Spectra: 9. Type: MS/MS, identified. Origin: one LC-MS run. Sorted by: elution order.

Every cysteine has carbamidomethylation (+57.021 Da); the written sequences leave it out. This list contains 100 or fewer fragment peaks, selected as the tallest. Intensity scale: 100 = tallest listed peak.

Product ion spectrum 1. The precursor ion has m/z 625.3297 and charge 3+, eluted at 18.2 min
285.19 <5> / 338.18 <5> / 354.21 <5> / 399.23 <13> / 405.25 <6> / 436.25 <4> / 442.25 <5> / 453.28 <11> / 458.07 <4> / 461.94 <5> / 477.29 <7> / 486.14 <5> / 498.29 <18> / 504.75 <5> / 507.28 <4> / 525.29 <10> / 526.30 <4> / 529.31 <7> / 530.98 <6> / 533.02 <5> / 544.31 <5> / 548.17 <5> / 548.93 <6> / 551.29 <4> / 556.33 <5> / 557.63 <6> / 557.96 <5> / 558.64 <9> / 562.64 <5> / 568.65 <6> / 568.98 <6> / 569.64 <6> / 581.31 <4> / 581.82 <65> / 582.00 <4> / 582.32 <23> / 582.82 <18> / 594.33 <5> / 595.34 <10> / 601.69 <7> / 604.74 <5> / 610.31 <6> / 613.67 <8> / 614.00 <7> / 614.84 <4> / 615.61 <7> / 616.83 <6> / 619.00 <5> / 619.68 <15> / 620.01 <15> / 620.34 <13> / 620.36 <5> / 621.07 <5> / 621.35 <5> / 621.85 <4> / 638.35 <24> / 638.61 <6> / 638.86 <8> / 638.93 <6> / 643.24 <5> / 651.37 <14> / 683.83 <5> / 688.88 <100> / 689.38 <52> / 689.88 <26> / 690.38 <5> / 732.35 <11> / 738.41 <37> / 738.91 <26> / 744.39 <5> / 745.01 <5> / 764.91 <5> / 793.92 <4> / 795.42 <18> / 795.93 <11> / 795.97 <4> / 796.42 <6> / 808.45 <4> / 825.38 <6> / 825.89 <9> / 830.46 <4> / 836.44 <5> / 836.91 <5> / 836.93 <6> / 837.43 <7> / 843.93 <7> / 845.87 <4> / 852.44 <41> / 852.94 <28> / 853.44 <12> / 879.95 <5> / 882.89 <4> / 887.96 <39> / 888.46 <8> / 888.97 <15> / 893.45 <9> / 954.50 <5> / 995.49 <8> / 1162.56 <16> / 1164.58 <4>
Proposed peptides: {"VANNVTLPAGEQRKDVY": "almost certain, 99%"}
Peak identities: b3 = 285.19; b4 = 399.23; b5 = 498.29; y10 2+ = 581.82; precursor-H2O 3+ = 619.68; y11 2+ = 638.35; y12 2+ = 688.88; y13 2+ = 738.41; y14 2+ = 795.42; y6 = 808.45; y15 2+ = 852.44; y16 2+ = 887.96; y10 = 1162.56

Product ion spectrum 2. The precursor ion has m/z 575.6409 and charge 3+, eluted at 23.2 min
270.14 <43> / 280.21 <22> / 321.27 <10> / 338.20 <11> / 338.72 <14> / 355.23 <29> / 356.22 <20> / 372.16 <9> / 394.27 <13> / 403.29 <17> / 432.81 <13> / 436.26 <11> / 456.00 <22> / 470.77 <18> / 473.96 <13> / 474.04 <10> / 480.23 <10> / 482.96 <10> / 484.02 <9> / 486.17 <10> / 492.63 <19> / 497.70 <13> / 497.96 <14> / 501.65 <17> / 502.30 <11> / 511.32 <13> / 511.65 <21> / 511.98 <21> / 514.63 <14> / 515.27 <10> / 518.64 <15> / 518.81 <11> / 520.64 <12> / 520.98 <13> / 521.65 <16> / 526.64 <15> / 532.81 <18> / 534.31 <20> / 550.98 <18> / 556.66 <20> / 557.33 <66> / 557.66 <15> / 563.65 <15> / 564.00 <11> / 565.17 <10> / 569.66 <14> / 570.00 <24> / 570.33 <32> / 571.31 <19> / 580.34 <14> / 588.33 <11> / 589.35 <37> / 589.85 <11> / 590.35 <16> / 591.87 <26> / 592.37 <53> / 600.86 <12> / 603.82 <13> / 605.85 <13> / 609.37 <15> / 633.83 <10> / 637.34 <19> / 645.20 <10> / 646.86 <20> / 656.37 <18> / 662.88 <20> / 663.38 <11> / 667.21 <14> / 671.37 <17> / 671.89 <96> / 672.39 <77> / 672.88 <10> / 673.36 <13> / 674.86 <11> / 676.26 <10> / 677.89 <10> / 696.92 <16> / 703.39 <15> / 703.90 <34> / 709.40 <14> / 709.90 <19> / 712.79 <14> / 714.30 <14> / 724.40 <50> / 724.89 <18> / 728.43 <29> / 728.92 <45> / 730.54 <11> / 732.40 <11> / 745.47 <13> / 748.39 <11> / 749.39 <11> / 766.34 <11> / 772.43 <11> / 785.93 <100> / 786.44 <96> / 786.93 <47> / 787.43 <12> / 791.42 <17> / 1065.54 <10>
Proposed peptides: {"GPDICGPGTKKVHVIF": "almost certain, 98%"}
Peak identities: b3 = 270.14; y4 = 515.27; y11 2+ = 591.87; b12 2+ = 605.85; y12 2+ = 671.89; y13 2+ = 728.43; y14 2+ = 785.93

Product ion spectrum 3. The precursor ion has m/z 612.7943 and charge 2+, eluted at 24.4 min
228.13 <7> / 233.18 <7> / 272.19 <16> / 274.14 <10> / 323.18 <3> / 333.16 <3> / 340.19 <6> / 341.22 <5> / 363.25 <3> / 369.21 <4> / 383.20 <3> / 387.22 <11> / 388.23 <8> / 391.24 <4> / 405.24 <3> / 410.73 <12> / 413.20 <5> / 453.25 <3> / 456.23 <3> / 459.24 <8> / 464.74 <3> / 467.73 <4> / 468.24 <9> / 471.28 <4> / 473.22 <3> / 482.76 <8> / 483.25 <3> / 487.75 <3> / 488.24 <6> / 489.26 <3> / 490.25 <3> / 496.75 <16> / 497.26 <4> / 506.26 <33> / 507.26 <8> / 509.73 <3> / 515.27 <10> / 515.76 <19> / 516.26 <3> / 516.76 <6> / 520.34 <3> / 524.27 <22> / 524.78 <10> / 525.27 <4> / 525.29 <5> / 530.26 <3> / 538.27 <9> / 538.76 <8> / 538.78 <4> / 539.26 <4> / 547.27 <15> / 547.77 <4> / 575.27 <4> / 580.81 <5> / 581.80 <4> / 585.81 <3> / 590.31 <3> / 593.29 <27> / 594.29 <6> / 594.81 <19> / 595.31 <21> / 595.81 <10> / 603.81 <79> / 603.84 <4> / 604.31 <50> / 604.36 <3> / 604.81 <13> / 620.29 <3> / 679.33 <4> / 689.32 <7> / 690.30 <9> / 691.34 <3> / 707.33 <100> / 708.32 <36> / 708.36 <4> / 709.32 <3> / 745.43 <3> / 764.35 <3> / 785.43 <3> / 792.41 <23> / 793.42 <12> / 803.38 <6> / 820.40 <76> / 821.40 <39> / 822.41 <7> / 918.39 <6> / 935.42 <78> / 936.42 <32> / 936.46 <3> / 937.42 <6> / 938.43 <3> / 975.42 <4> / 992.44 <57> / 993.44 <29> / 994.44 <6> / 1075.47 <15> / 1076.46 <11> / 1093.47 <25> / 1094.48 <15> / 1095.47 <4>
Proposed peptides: {"RSFDSNLDGTL": "almost certain, 99%"}
Peak identities: y2 = 233.18; y3-H2O = 272.19; a3 = 363.25; y4-H2O = 387.22; b3 = 391.24; y4 = 405.24; b7 2+ = 410.73; b8 2+ = 468.24; b4-H2O = 488.24; b9 2+ = 496.75; b4 = 506.26; b4 13C = 507.26; b10 2+ = 547.27; b5-H2O = 575.27; b5 = 593.29; b5 13C = 594.29; precursor-H2O 2+ = 603.81; a6 = 679.33; b6-H2O = 689.32; b6-NH3 = 690.30; b6-NH3 13C = 691.34; b6 = 707.33; b6 13C = 708.32; a7 = 792.41; b7-NH3 = 803.38; b7 = 820.40; b7 13C = 821.40; b8-NH3 = 918.39; b8 = 935.42; b8 13C = 936.42; b9-NH3 = 975.42; b9 = 992.44; b9 13C = 993.44; b10-H2O = 1075.47; b10 = 1093.47; b10 13C = 1094.48

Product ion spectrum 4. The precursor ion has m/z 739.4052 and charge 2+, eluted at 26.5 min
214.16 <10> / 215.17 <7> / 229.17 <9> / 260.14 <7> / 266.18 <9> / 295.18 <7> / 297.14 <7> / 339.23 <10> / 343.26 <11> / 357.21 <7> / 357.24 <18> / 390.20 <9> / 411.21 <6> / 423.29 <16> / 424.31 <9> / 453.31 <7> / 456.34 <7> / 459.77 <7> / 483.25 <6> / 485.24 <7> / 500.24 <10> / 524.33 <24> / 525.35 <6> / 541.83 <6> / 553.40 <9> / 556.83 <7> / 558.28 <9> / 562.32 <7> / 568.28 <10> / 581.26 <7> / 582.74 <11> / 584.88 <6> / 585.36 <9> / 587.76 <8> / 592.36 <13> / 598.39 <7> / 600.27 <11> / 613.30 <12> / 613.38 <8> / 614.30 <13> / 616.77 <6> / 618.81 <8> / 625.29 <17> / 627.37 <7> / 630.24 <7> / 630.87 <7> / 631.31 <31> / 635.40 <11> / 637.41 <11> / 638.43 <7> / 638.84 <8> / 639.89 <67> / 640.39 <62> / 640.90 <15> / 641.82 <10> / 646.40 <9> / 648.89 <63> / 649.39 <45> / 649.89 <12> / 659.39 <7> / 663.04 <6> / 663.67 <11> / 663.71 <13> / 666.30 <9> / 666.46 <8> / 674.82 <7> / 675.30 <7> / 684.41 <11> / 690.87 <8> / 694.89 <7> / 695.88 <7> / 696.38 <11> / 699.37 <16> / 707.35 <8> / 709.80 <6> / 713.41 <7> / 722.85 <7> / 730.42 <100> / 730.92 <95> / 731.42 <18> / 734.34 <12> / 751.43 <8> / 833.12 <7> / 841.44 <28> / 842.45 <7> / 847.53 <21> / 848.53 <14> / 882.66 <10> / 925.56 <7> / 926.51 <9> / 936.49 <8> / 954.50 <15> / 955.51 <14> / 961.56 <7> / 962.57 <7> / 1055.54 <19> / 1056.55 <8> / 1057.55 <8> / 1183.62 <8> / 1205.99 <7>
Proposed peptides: {"EKVCNPIITKLY": "almost certain, 98%"}
Peak identities: y2 = 295.18; b3-H2O = 339.23; b3 = 357.24; y3 = 423.29; b4-NH3 = 500.24; y4 = 524.33; y4 13C = 525.35; b5-H2O = 613.30; b5-NH3 = 614.30; b5 = 631.31; y5 = 637.41; b11-H2O 2+ = 639.89; b11 2+ = 648.89; precursor-H2O 2+ = 730.42; b7 = 841.44; b7 13C = 842.45; y7 = 847.53; y7 13C = 848.53; a8 = 926.51; b8-H2O = 936.49; b8 = 954.50; y8 = 961.56; b9 = 1055.54; b9 13C = 1056.55; b10 = 1183.62

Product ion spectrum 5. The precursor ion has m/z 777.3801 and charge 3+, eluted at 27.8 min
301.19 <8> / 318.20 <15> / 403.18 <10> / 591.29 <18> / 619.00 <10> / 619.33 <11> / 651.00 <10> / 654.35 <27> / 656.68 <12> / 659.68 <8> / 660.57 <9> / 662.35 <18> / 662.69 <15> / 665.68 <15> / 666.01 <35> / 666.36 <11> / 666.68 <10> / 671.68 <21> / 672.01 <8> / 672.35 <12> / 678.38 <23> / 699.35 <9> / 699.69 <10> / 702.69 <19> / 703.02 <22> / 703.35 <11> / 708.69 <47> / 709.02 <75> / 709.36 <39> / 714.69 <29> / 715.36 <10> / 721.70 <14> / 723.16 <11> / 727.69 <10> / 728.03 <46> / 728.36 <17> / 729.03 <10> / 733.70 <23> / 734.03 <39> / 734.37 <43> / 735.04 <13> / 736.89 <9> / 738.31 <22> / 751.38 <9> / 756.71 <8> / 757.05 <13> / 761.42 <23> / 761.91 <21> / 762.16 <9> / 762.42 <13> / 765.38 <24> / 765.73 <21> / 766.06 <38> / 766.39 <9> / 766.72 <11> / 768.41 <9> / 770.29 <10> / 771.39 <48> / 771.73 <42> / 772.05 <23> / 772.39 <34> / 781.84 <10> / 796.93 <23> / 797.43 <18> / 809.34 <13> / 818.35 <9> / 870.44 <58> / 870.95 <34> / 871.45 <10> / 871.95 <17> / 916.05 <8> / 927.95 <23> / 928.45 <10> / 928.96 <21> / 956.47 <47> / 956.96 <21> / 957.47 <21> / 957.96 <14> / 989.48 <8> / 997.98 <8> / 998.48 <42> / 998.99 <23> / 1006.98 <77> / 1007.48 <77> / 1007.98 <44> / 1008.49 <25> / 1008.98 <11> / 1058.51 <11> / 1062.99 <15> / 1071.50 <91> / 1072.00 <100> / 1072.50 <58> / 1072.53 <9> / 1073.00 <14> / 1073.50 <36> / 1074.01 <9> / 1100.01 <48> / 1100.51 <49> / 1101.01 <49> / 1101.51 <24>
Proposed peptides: {"EVAQHLGESTVRTIAM[+15.9949]DGTEGL": "almost certain, 99%"}
Peak identities: y3 = 318.20; y6 = 591.29; b12 2+ = 654.35; b6 = 678.38; y14 2+ = 734.03; y7 = 738.31; b14 2+ = 761.42; precursor-H2O 3+ = 771.39; b15 2+ = 796.93; y8 = 809.34; b16 2+ = 870.44; b17 2+ = 927.95; b18 2+ = 956.47; b19 2+ = 1006.98; b20 2+ = 1072.00; b21 2+ = 1100.51; y21 2+ = 1101.01

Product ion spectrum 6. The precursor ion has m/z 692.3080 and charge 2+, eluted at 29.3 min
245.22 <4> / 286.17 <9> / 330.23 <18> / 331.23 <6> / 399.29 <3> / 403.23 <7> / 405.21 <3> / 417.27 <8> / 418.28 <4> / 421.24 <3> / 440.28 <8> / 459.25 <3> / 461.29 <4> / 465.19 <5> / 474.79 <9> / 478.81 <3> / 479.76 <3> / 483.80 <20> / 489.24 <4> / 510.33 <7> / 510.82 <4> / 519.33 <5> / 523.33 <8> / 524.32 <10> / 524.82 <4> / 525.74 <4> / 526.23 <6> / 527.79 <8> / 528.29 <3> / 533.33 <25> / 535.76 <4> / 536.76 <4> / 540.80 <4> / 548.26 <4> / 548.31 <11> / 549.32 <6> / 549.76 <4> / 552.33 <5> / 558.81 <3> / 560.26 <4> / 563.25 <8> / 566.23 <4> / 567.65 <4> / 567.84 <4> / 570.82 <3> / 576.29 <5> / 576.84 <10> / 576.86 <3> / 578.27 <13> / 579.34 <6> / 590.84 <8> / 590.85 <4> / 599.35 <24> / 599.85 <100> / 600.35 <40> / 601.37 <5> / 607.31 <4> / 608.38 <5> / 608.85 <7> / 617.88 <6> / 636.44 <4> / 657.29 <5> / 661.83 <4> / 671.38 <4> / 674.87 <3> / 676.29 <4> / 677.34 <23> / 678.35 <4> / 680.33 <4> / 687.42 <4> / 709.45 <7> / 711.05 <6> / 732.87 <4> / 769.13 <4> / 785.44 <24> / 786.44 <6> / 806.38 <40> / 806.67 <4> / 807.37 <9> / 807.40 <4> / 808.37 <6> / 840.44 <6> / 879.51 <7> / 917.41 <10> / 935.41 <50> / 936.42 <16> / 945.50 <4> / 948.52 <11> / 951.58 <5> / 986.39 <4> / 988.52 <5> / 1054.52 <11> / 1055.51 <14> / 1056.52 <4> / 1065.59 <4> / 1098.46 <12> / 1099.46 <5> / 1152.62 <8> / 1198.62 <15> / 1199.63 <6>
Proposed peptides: {"GDLYEEEMREL": "highly likely, 95%"}
Peak identities: b3 = 286.17; y5-H2O 2+ = 330.23; y3-H2O = 399.29; y3 = 417.27; a4 = 421.24; y4 = 548.31; b5-H2O = 560.26; b5 = 578.27; b5 13C = 579.34; y5 = 677.34; y5 13C = 678.35; y6 = 806.38; y7-H2O = 917.41; y7 = 935.41; y7 13C = 936.42; y8 = 1098.46; y8 13C = 1099.46

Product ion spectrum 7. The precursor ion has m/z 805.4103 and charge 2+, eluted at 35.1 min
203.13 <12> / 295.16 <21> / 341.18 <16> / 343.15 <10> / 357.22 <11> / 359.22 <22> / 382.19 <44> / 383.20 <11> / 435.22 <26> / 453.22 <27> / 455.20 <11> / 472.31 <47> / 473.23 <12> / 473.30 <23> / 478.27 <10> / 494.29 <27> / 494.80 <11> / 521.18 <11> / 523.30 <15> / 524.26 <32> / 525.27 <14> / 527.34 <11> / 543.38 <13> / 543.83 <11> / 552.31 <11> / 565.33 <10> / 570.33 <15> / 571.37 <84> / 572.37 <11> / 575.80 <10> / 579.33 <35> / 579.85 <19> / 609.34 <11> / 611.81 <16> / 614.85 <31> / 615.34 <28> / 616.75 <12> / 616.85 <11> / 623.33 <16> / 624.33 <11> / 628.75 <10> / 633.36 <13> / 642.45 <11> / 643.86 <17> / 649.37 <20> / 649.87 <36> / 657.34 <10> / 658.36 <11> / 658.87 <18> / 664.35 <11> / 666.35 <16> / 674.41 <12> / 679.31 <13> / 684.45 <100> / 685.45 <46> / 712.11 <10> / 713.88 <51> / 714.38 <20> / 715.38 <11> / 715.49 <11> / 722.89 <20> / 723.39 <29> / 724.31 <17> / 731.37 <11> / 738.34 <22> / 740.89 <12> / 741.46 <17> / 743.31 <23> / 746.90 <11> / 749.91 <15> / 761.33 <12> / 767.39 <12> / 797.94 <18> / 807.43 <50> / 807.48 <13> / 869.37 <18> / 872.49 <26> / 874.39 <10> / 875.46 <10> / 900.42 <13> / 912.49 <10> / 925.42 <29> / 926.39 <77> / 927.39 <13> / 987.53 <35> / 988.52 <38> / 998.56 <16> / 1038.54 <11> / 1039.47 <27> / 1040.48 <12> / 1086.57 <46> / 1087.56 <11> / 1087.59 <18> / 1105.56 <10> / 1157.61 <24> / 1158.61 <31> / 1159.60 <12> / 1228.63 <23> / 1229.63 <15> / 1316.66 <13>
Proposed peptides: {"TEKIVIGMDVAASEF": "almost certain, 99%"}
Peak identities: a2 = 203.13; y2 = 295.16; b3-H2O = 341.18; b3 = 359.22; y3 = 382.19; y3 13C = 383.20; y4-H2O = 435.22; y4 = 453.22; b4-NH3 = 455.20; b4 = 472.31; b4 13C = 473.23; y5 = 524.26; y5 13C = 525.27; a5 = 543.38; b5 = 571.37; b5 13C = 572.37; b11 2+ = 579.33; b12 2+ = 614.85; y6 = 623.33; b6-H2O = 666.35; b6 = 684.45; b6 13C = 685.45; y7 = 738.34; b7 = 741.46; y8 = 869.37; b8 = 872.49; y9 = 926.39; y9 13C = 927.39; b9 = 987.53; y10 = 1039.47; y10 13C = 1040.48; b10 = 1086.57; b10 13C = 1087.56; b11 = 1157.61; b12 = 1228.63; b12 13C = 1229.63

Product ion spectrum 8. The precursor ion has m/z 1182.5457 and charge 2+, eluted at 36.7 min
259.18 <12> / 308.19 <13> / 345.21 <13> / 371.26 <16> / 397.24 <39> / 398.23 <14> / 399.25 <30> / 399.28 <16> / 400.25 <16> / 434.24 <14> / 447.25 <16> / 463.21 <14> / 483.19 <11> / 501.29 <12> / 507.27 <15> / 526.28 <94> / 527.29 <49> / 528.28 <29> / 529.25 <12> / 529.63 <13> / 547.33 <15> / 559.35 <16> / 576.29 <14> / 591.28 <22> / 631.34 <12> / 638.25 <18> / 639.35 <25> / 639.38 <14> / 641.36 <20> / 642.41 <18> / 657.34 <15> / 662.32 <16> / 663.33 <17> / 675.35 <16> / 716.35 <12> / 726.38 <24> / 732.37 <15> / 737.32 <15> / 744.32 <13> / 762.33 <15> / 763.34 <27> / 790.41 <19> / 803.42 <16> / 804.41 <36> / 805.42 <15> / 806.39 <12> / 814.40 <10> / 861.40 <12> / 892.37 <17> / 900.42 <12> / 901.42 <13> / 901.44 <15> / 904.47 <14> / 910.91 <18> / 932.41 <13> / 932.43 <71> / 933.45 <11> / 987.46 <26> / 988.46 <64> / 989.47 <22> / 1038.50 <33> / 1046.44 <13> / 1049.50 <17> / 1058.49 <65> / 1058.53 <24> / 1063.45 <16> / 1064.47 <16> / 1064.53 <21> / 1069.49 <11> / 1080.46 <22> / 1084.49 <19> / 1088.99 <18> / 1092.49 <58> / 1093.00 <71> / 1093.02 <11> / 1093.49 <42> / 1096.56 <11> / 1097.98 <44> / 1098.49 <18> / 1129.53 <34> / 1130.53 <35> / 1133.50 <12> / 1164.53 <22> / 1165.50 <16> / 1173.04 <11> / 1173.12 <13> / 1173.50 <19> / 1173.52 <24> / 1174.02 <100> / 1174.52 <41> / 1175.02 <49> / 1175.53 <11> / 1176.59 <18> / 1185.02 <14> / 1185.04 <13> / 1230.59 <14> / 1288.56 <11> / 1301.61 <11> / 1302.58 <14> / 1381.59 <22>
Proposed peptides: {"VALDFEQEMATAASSSSLEKSY": "almost certain, 99%"}
Peak identities: a4 = 371.26; y3 = 397.24; y3 13C = 398.23; b4 = 399.25; y4 = 526.28; y5 = 639.35; b6-H2O = 657.34; b6 = 675.35; y6 = 726.38; b7 = 803.42; y8 = 900.42; a8 = 904.47; b8 = 932.43; b8 13C = 933.45; y9 = 987.46; b9-NH3 = 1046.44; y10 = 1058.49; b9 = 1063.45; y20 2+ = 1097.98; y11 = 1129.53; precursor-H2O 2+ = 1174.02; precursor-NH3 2+ = 1174.52; y12 = 1230.59; b12-H2O = 1288.56; y13 = 1301.61

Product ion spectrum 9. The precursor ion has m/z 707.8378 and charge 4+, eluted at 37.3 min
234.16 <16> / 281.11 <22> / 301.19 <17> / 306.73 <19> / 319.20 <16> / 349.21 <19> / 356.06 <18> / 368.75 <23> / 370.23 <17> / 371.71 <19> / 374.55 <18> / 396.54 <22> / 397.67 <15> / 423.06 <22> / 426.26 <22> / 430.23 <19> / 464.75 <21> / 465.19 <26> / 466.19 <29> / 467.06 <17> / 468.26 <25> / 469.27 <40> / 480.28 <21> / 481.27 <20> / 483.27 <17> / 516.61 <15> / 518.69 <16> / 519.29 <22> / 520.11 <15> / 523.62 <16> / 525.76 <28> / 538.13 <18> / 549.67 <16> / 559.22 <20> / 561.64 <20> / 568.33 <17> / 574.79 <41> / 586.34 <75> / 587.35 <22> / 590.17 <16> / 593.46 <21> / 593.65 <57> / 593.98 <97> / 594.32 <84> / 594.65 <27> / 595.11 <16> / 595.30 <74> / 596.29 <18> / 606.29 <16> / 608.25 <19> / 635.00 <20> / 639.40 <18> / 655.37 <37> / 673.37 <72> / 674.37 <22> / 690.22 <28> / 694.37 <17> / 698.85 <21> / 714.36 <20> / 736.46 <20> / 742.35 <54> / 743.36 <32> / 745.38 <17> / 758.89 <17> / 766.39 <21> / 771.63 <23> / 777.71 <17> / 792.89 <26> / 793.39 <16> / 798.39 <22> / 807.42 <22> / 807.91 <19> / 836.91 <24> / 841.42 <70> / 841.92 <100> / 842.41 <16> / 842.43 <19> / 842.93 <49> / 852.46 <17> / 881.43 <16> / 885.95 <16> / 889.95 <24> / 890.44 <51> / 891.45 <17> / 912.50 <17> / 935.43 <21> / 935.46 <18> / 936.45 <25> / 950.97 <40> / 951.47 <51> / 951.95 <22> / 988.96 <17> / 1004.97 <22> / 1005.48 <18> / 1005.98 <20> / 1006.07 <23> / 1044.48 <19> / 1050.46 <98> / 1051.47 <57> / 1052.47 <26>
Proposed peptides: {"KGEATVSFDDPPSAKAAIDWFDGKEF": "almost certain, 99%"}
Peak identities: b9 2+ = 468.26; b5-H2O = 469.27; y4 = 480.28; b10 2+ = 525.76; b6-H2O = 568.33; b6 = 586.34; b6 13C = 587.35; y16 3+ = 593.98; y5 = 595.30; y5 13C = 596.29; b7-H2O = 655.37; b7 = 673.37; b7 13C = 674.37; y6 = 742.35; y6 13C = 743.36; b17 2+ = 836.91; y15 2+ = 841.42; y16 2+ = 890.44; b9 = 935.43; b19 2+ = 950.97; y18 2+ = 1004.97; b10 = 1050.46; b10 13C = 1051.47

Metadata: Taxon: Homo sapiens. Retina homogenised, reduced/alkylated, in-solution digestion with trypsin, chymotrypsin or LysC+AspN; Evosep One C18 (30 samples/day), timsTOF Pro 2, positive mode dda-PASEF. Experimental condition: material: neural retina; clinical group: healthy (no visual impairment). enzyme=chymotrypsin. Instrument | timsTOF Pro 2. MS2 resolution: low (0.5 m/z tolerance).